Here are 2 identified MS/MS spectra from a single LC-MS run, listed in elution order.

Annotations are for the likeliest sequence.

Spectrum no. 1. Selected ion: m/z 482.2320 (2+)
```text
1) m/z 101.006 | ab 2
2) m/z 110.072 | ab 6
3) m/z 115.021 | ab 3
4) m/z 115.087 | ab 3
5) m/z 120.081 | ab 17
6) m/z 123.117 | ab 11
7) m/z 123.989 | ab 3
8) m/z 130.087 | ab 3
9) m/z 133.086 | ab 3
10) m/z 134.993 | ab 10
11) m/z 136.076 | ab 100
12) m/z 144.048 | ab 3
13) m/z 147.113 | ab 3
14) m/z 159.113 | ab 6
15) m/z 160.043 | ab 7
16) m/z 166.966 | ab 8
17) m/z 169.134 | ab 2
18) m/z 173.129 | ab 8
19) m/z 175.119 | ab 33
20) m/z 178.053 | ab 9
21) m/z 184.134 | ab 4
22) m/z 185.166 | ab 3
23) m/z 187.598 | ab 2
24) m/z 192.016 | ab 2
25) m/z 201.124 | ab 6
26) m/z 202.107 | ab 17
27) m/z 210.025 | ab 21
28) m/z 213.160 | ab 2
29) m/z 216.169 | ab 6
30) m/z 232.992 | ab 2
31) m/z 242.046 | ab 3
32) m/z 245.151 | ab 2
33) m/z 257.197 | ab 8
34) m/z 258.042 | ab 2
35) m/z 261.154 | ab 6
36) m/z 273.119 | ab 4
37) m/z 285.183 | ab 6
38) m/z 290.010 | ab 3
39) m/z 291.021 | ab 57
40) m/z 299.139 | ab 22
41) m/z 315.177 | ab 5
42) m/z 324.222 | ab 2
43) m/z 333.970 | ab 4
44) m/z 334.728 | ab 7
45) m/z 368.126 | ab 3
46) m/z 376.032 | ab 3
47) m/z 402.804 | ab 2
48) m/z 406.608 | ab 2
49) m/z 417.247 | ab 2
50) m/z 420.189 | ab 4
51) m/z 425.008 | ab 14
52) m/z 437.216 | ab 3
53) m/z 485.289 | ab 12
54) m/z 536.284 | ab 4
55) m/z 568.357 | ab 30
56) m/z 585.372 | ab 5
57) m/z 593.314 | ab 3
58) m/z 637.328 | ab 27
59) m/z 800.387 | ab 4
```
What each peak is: y1 +R 175.119 | y3 +FD 437.216 | y4 +V 536.284 | y5 +T 637.328 | y2-NH3 273.119 | y3-NH3 420.189 | a2 299.139 | immonium F 120.081 | immonium Y 136.076
Matches:
1) YYTVFDR	90%
PTMs: none

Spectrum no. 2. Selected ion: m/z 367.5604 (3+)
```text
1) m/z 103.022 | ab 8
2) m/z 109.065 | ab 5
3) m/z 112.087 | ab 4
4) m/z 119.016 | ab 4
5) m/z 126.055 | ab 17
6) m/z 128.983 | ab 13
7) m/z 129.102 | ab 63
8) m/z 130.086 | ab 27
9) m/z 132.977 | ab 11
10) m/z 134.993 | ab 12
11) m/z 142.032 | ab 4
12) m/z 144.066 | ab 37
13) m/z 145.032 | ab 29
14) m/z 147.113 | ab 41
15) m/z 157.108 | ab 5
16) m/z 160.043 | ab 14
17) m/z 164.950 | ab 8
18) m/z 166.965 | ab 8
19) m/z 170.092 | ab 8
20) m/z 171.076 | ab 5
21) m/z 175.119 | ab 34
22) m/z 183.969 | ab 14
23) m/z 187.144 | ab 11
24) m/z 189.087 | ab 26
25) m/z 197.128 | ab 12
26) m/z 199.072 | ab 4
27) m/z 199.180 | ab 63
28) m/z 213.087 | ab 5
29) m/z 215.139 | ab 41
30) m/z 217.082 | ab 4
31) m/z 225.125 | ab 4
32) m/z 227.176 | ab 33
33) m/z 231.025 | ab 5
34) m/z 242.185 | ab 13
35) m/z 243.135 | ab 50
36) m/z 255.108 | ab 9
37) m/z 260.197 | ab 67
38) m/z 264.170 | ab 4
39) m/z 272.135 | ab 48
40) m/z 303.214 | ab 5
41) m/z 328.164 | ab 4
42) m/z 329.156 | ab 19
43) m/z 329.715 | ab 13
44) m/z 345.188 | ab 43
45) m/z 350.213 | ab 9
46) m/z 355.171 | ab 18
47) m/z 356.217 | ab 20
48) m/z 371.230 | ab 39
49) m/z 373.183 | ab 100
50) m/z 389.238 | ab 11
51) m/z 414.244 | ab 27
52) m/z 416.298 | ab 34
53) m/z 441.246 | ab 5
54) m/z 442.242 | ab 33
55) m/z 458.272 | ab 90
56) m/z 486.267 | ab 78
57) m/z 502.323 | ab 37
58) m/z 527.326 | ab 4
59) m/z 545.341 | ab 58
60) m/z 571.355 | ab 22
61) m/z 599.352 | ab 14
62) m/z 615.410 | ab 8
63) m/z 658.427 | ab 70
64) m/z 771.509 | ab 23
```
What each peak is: y1 +K 147.113 | y2 +L 260.197 | y3 +E 389.238 | y4 +L 502.323 | y5 +L 615.410 | b2 +RD 272.135 | b3 +T 373.183 | b4 +L 486.267 | b5 +L 599.352 | y1-H2O 129.102 | y1-NH3 130.086 | y2-H2O 242.185 | y3-H2O 371.230 | b2-NH3 255.108 | b3-H2O 355.171 | a3 345.188 | a4 458.272 | a5 571.355 | internal-LLE 356.217 | immonium R-NH3 112.087
Matches:
1) RDTLLLELK	99%
PTMs: none

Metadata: Protein digestion was performed with trypsin. Acquisition was done on Q Exactive HF.